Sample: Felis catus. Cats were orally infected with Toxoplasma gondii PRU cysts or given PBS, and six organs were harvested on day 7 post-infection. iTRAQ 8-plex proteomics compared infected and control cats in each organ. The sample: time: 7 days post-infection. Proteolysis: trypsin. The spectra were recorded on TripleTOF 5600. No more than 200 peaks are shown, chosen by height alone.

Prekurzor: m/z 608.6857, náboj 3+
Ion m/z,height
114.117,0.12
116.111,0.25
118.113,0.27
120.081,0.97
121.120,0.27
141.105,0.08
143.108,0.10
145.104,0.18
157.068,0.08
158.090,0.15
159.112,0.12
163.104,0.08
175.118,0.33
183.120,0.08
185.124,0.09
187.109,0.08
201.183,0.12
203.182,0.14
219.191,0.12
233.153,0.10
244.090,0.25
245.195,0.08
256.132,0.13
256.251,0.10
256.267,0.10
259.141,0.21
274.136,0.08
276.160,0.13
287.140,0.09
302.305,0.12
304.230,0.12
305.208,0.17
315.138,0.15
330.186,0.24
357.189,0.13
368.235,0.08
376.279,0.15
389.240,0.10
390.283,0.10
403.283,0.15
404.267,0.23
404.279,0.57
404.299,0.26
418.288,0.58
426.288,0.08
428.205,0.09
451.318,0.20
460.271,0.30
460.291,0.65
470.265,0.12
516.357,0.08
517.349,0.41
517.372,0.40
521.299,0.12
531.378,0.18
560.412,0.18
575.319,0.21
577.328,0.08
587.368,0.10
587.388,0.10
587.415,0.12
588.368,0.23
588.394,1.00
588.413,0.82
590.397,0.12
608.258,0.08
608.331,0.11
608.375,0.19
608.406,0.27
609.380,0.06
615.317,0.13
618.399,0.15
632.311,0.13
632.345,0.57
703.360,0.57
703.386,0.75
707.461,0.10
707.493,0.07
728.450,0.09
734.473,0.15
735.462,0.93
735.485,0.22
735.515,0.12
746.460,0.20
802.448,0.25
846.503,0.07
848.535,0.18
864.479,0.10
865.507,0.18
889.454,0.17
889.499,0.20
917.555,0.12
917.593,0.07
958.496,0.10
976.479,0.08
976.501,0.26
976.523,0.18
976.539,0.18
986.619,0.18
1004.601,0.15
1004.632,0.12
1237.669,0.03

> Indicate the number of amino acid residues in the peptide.
15 amino acid residues.

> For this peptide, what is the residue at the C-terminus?
The residue is arginine (R).

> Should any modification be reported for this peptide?
Yes. Modification list: an iTRAQ 8-plex tag on the N-terminus.

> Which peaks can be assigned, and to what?
175.118  y1
460.291  y4
575.319  y5
632.345  y6
703.386  y7
802.448  y8
976.501  y10
404.279  b1
517.372  b2
588.394  b3
735.462  b4
158.090  y1-NH3
259.141  y2-NH3
615.317  y6-NH3
958.496  y10-H2O
917.593  b6-H2O
1004.601  b7-H2O
376.279  a1
560.412  a3
114.117  reporter ion
116.111  reporter ion
118.113  reporter ion
121.120  reporter ion

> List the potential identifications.
[iTRAQ8plex]-VLAFLSSVAGDALTR
Reliability: 99%